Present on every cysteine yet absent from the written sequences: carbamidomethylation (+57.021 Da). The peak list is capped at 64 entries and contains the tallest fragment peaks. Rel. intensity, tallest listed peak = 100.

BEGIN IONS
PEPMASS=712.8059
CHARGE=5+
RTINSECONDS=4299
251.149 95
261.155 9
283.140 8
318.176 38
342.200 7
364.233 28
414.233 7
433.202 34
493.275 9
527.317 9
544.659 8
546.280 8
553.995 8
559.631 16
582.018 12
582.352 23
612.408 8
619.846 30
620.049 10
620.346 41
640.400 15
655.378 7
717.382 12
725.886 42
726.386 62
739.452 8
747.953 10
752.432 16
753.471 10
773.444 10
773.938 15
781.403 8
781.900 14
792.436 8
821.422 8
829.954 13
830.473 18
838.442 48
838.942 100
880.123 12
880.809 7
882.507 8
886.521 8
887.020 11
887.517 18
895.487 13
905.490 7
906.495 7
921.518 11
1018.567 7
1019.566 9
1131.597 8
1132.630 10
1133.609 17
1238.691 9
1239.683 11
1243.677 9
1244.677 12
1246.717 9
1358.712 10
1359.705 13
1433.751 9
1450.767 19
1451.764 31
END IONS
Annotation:
b2	251.149
y2	261.155
y3	318.176
DLL internal	342.200
b3	364.233
LGKD internal	414.233
y4	433.202
b4	493.275
y10++	619.846
y10++ isotope	620.346
y12++	725.886
y12++ isotope	726.386
b14++	773.444
b14++ isotope	773.938
y13-NH3++	781.403
y13-NH3++ isotope	781.900
b7	792.436
y14++	838.442
b16++	886.521
b16++ isotope	887.020
b16++ 2nd isotope	887.517
y10	1238.691
y12	1450.767
y12 isotope	1451.764
First choice: LHLEGNKLQVLGKDLLLPQPDLRYLFLN[Deamidated]GNK
Confidence: very likely
Modified residues: deamidation on N28 | Molecular formula: C164H267N43O45 | Error: +0.1 ppm | Explained intensity: 54% | Backbone bonds with an ion: 12 of 30 | Protein match: Leucine-rich alpha-2-glycoprotein (LRG1, P02750) | Location: 217-247 | Order not shown by the fragments: L1-H2, G5-K7, L8-D14, P18-Q19, P20-D21, L22-L27, N30-K31

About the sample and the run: The sample under study is from Homo sapiens. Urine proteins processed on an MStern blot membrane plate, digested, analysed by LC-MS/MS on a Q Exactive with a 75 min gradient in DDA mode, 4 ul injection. Recorded for this sample: material: urine; method: MStern blot, Q Exactive, 75 min gradient, DDA. Cleaved with trypsin. Frag. method: HCD.